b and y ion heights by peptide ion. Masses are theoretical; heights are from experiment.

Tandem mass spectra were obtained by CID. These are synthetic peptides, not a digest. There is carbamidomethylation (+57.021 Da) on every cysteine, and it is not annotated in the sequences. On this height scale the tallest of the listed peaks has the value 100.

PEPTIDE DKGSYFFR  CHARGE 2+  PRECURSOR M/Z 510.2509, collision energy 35
776.373 100 = y6
452.737 56 = y7 2+
632.319 13 = y4
719.351 13 = y5
244.129 9 = b2
469.256 8 = y3
388.183 3 = b4
301.151 3 = b3
322.187 3 = y2
551.246 2 = b5
175.119 2 = y1
845.383 2 = b7
698.314 1 = b6
360.179 1 = y5 2+
423.195 1 = b7 2+
276.127 1 = b5 2+
316.663 1 = y4 2+

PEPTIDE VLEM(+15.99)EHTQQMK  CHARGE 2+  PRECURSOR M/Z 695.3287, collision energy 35
589.252 100 = y9 2+
635.318 66 = y5
772.377 57 = y6
645.794 47 = y10 2+
524.731 46 = y8 2+
984.445 40 = b8
1048.455 39 = y8
1243.545 39 = b10
755.339 38 = b6
901.420 38 = y7
1112.504 30 = b9
856.387 27 = b7
1177.498 25 = y9
534.270 22 = y4
278.153 17 = y2
618.280 16 = b5
406.212 15 = y3
342.202 12 = b3
489.238 11 = b4
492.726 10 = b8 2+
213.160 8 = b2
622.276 6 = b10 2+
386.692 3 = y6 2+
451.213 2 = y7 2+
378.173 2 = b6 2+
428.697 1 = b7 2+
1290.582 1 = y10

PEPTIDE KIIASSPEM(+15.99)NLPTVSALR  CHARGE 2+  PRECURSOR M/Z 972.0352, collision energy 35
1343.699 100 = y12
743.441 97 = y7
1200.629 33 = b11
1430.731 29 = y13
1517.763 28 = y14
600.372 26 = b6
446.272 21 = y4
1588.800 18 = y15
856.525 15 = y8
1117.603 15 = y10
851.446 13 = y16 2+
1497.798 11 = b14
672.353 11 = y12 2+
826.467 11 = b8
513.340 9 = b5
426.307 8 = b4
1087.545 7 = b10
1768.951 6 = b17
715.869 6 = y13 2+
545.341 5 = y5
646.388 5 = y6
359.240 5 = y3
794.904 4 = y15 2+
1655.867 4 = b16
1246.646 4 = y11
1701.884 3 = y16
355.270 3 = b3
697.424 3 = b7
1398.730 3 = b13
1584.830 3 = b15
884.979 2 = b17 2+
759.385 2 = y14 2+
828.437 2 = b16 2+
1297.682 2 = b12
699.869 2 = b13 2+
487.255 2 = b9 2+
288.203 1 = y2
559.305 1 = y10 2+
1814.968 1 = y17
649.345 1 = b12 2+
749.403 1 = b14 2+
544.276 1 = b10 2+
973.502 1 = b9

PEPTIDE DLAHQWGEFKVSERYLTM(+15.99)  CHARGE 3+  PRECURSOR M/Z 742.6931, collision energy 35
915.424 100 = y7
645.332 80 = y10 2+
980.489 79 = b16 2+
1031.013 74 = b17 2+
1014.492 72 = y8
1084.485 59 = b9
895.433 56 = y14 2+
831.403 55 = y13 2+
937.416 54 = b8
999.481 51 = y16 2+
963.962 50 = y15 2+
656.328 39 = b11 2+
565.273 28 = b5
699.349 24 = y5
699.844 24 = b12 2+
571.797 18 = y9 2+
828.392 17 = y6
437.214 16 = b4
267.101 15 = y2
923.947 13 = b15 2+
751.352 12 = b6
606.793 12 = b10 2+
842.416 12 = b14 2+
808.374 11 = b7
1212.580 8 = b10
764.365 8 = b13 2+
1142.587 7 = y9
542.746 7 = b9 2+
229.118 6 = b2
543.248 5 = y4
507.750 5 = y8 2+
709.853 5 = y11 2+
300.155 4 = b3
350.178 3 = y5 2+
380.185 3 = y3
469.212 2 = b8 2+
376.180 1 = b6 2+
283.140 1 = b5 2+
458.216 1 = y7 2+
1311.648 1 = b11
1289.656 1 = y10
1475.720 1 = y12
1789.858 1 = y14
1661.799 1 = y13
1398.680 1 = b12
1527.723 1 = b13

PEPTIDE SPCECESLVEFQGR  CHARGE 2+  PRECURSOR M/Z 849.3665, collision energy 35
636.310 100 = y5
735.378 62 = y6
507.267 53 = y4
935.495 49 = y8
1062.423 40 = b9
1224.568 38 = y10
1064.537 28 = y9
1191.466 26 = b10
757.324 22 = y12 2+
805.851 21 = y13 2+
1353.610 19 = y11
763.239 18 = b6
963.355 16 = b8
360.199 13 = y3
1513.641 12 = y12
1466.593 11 = b12
1338.534 9 = b11
634.196 9 = b5
474.165 9 = b4
345.123 4 = b3
1523.614 2 = b13
677.309 1 = y11 2+